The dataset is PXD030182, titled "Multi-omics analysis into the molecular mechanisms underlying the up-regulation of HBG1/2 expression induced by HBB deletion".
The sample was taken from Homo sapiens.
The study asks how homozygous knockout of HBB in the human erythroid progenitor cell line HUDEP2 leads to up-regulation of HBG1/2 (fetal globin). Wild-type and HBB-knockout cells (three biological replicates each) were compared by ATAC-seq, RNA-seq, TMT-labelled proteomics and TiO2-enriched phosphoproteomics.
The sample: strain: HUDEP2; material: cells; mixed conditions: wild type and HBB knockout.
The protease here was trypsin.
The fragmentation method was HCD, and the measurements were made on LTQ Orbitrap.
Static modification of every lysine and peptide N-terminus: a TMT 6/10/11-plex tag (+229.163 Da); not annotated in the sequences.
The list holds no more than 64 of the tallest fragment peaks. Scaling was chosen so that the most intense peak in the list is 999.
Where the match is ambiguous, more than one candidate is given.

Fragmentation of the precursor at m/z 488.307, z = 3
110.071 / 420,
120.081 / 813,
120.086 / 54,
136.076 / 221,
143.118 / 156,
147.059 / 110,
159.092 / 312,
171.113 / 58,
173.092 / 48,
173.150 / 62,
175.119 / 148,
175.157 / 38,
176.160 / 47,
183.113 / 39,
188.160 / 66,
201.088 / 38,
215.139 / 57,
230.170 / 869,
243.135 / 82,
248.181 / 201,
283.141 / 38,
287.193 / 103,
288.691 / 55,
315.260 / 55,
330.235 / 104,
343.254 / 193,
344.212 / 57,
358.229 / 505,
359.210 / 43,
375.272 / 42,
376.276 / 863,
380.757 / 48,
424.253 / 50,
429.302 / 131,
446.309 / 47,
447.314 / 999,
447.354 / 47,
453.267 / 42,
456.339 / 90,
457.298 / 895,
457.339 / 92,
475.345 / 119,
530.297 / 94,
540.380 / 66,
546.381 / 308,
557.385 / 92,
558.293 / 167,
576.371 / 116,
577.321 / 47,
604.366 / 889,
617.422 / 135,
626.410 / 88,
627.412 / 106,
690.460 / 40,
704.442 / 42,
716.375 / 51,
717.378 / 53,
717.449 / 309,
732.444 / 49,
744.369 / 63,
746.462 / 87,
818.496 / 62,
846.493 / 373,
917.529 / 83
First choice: QVFIEAVAK [secure]
Modifications: only the fixed ones
Chemical formula: C63[13C]8H117N13[15N]2O17
Share of listed intensity explained: 68%
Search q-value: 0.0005
Protein: DNA topoisomerase 3-alpha (TOP3A, Q13472)
Protein positions: 615-623
Precursor neutral mass: 1461.899 Da
What each peak is:
110.071 / 420 unassigned,
120.081 / 813 F immonium,
120.086 / 54 unassigned,
136.076 / 221 unassigned,
143.118 / 156 AV-CO internal,
147.059 / 110 unassigned,
159.092 / 312 unassigned,
171.113 / 58 AV internal,
173.092 / 48 EA-CO internal,
173.150 / 62 unassigned,
175.119 / 148 unassigned,
175.157 / 38 unassigned,
176.160 / 47 unassigned,
183.113 / 39 unassigned,
188.160 / 66 unassigned,
201.088 / 38 EA internal,
215.139 / 57 IE-CO internal,
230.170 / 869 whole tag,
243.135 / 82 IE internal,
248.181 / 201 unassigned,
283.141 / 38 unassigned,
287.193 / 103 unassigned,
288.691 / 55 unassigned,
315.260 / 55 unassigned,
330.235 / 104 a1,
343.254 / 193 unassigned,
344.212 / 57 unassigned,
358.229 / 505 b1,
359.210 / 43 unassigned,
375.272 / 42 unassigned,
376.276 / 863 y1,
380.757 / 48 unassigned,
424.253 / 50 unassigned,
429.302 / 131 a2,
446.309 / 47 unassigned,
447.314 / 999 y2,
447.354 / 47 unassigned,
453.267 / 42 unassigned,
456.339 / 90 unassigned,
457.298 / 895 b2,
457.339 / 92 unassigned,
475.345 / 119 unassigned,
530.297 / 94 unassigned,
540.380 / 66 unassigned,
546.381 / 308 y3,
557.385 / 92 unassigned,
558.293 / 167 unassigned,
576.371 / 116 a3,
577.321 / 47 unassigned,
604.366 / 889 b3,
617.422 / 135 y4,
626.410 / 88 unassigned,
627.412 / 106 unassigned,
690.460 / 40 unassigned,
704.442 / 42 unassigned,
716.375 / 51 unassigned,
717.378 / 53 unassigned,
717.449 / 309 b4,
732.444 / 49 unassigned,
744.369 / 63 unassigned,
746.462 / 87 y5,
818.496 / 62 a5,
846.493 / 373 b5,
917.529 / 83 b6